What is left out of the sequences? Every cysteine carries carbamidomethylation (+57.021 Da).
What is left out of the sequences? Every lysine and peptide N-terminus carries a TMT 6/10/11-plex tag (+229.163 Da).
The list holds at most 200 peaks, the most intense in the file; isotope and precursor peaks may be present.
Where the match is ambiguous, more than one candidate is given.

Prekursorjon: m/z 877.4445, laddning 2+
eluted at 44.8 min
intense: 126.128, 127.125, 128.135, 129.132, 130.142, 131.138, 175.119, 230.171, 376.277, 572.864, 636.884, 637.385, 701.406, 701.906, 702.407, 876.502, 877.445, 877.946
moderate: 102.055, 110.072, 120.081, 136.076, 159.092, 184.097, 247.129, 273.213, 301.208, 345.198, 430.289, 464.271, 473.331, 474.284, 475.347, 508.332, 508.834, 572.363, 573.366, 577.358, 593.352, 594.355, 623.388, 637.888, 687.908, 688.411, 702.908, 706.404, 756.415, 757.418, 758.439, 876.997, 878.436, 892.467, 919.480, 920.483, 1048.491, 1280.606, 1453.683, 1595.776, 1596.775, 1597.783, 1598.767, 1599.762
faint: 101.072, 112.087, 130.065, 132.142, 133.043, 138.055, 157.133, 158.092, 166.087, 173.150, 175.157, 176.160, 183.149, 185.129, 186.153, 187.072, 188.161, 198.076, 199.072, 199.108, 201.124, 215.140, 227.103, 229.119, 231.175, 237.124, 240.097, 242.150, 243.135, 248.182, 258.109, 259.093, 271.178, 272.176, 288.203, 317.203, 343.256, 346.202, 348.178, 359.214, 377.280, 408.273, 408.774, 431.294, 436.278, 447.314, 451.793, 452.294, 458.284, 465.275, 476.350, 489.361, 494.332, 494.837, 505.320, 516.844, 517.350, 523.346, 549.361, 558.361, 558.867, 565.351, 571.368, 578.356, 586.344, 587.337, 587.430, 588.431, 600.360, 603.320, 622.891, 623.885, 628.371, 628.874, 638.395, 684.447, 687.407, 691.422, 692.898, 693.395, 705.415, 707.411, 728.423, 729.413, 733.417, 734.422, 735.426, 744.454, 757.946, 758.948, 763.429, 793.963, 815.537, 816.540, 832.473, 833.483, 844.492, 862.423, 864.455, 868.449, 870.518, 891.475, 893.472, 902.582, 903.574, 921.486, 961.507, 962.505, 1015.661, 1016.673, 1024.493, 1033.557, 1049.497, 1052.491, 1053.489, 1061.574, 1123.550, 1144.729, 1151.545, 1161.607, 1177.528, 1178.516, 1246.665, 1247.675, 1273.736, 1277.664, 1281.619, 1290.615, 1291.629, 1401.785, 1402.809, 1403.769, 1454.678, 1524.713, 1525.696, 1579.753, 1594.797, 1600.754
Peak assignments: [(175.12, "y1 +R"), (288.20, "y2 +L"), (474.28, "y3 +W"), (603.32, "y4 +E"), (862.42, "y6 +CV"), (1048.49, "y8 +GE"), (1177.53, "y9 +E"), (1290.62, "y10 +L"), (1453.68, "y11 +Y"), (301.21, "b1 +A"), (464.27, "b2 +Y"), (577.36, "b3 +L"), (706.40, "b4 +E"), (763.43, "b5 +G"), (892.47, "b6 +E"), (1052.49, "b7 +C"), (1151.55, "b8 +V"), (1280.61, "b9 +E"), (1579.75, "b11 +WL"), (158.09, "y1-17"), (271.18, "y2-17"), (273.21, "a1"), (436.28, "a2"), (549.36, "a3"), (735.43, "a5"), (1024.49, "a7"), (868.45, "precursor-18^2"), (877.45, "precursor^2"), (102.06, "imm E"), (112.09, "imm R-17"), (133.04, "imm C(cam)"), (136.08, "imm Y"), (159.09, "imm W"), (230.17, "tag ion"), (126.13, "reporter ion"), (127.13, "reporter ion"), (128.14, "reporter ion"), (129.13, "reporter ion"), (130.14, "reporter ion"), (131.14, "reporter ion"), (132.14, "reporter ion isotope"), (231.18, "tag ion isotope"), (465.28, "b2 isotope"), (578.36, "b3 isotope"), (707.41, "b4 isotope"), (877.95, "precursor^2 isotope"), (893.47, "b6 isotope"), (1049.50, "y8 isotope"), (1053.49, "b7 isotope"), (1281.62, "b9 isotope"), (1291.63, "y10 isotope"), (1454.68, "y11 isotope")]
Top hit: AYLEGECVEWLR
Match confidence: very high
Elemental formula: C76[13C]4H121N18[15N]O23S
Monoisotopic mass: 1752.8708 Da
Precursor error: +2.1 ppm
Matched intensity: 44%
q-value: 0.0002
Source protein: HLA class I histocompatibility antigen, B alpha chain (HLA-B, P01889)
Position in protein: 182-193
Protein's organism: Homo sapiens

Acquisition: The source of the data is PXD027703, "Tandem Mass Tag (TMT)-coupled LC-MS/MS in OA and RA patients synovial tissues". Biological source: Homo sapiens. Experimental condition: run type: fraction series; material: synovial tissue; mixed groups: rheumatoid arthritis pools and osteoarthritis pools; extract: high pH reversed-phase peptide fraction. Proteins were subjected to digestion with trypsin. Data were collected with HCD fragmentation on Q Exactive.